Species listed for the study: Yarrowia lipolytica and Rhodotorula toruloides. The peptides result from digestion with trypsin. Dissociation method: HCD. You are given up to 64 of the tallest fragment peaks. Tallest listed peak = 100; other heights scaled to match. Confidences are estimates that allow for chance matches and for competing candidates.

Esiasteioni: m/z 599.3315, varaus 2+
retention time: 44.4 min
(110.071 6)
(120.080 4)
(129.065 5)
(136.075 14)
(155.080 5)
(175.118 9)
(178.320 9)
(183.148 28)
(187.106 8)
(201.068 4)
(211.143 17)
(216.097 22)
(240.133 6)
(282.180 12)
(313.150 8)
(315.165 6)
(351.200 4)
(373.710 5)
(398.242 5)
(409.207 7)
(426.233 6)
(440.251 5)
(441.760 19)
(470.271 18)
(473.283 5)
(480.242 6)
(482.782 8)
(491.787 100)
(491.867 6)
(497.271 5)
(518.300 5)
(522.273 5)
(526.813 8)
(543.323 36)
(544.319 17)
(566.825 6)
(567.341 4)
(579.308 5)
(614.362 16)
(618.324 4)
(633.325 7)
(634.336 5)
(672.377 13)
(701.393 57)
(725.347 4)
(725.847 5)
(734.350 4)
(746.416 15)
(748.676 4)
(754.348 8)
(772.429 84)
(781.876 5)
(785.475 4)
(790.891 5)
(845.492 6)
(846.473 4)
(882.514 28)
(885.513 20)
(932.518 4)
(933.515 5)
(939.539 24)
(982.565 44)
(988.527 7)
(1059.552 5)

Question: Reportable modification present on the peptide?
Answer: No, nothing to report.

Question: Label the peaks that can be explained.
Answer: 175.12 y1, 543.32 y5, 614.36 y6, 701.39 y7, 351.20 y7++, 772.43 y8, 885.51 y9, 982.57 y10, 491.79 y10++, 216.10 b2, 313.15 b3, 426.23 b4, 497.27 b5, 482.78 y10-H2O++, 409.21 b4-NH3, 480.24 b5-NH3, 398.24 a4, 155.08 int(PG), 183.15 int(PL-CO), 211.14 int(PL), 282.18 int(PLA), 440.25 int(PLASA)

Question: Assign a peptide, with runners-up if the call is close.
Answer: TNPLASAPGTIR
Probability correct: 0.99

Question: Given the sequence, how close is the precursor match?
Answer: Compared with the calculated m/z (599.3329), the error amounts to -2.4 ppm.

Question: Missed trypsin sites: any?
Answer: None.

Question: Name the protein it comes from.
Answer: Nucleoside diphosphate kinase (RHTO0S_15e00298g, A0A061BCH9, Rhodotorula toruloides), residues 91 to 102 (not unique: other genes encoding it, 2).

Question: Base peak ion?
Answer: Peak at m/z 491.787, assigned y10++: the last 10 residues (PLASAPGTIR), charge 2+.